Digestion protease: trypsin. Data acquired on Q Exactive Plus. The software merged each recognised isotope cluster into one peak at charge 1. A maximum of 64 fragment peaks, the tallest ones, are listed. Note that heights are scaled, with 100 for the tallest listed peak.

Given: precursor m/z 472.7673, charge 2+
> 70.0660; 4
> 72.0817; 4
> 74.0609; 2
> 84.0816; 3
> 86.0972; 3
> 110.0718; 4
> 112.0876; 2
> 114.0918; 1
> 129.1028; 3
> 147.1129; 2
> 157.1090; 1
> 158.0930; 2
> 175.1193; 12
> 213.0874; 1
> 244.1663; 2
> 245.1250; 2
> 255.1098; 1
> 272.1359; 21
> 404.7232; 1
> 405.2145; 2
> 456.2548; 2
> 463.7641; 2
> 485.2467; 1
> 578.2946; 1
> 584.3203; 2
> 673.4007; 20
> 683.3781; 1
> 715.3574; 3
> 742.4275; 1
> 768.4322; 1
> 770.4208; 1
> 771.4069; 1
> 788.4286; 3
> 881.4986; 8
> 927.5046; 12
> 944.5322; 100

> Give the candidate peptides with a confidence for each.
RN[Deamidated]NVVVSR
Assignment confidence: 99%

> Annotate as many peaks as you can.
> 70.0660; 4 none
> 72.0817; 4 imm. V
> 74.0609; 2 none
> 84.0816; 3 none
> 86.0972; 3 none
> 110.0718; 4 none
> 112.0876; 2 imm. R-NH3
> 114.0918; 1 none
> 129.1028; 3 none
> 147.1129; 2 none
> 157.1090; 1 y1-H2O
> 158.0930; 2 y1-NH3
> 175.1193; 12 y1
> 213.0874; 1 none
> 244.1663; 2 none
> 245.1250; 2 y2-NH3
> 255.1098; 1 b2-NH3
> 272.1359; 21 b2
> 404.7232; 1 none
> 405.2145; 2 none
> 456.2548; 2 none
> 463.7641; 2 precursor-H2O++
> 485.2467; 1 b4
> 578.2946; 1 none
> 584.3203; 2 b5
> 673.4007; 20 y6
> 683.3781; 1 b6
> 715.3574; 3 none
> 742.4275; 1 a7
> 768.4322; 1 none
> 770.4208; 1 b7
> 771.4069; 1 y7-NH3
> 788.4286; 3 y7
> 881.4986; 8 none
> 927.5046; 12 none
> 944.5322; 100 precursor

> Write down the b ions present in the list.
b2, b4, b5, b6 and b7.

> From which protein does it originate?
30S ribosomal protein S1 (rpsA, A0A144M1H7), residues 163 to 170.

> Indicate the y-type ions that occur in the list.
y1, y6 and y7.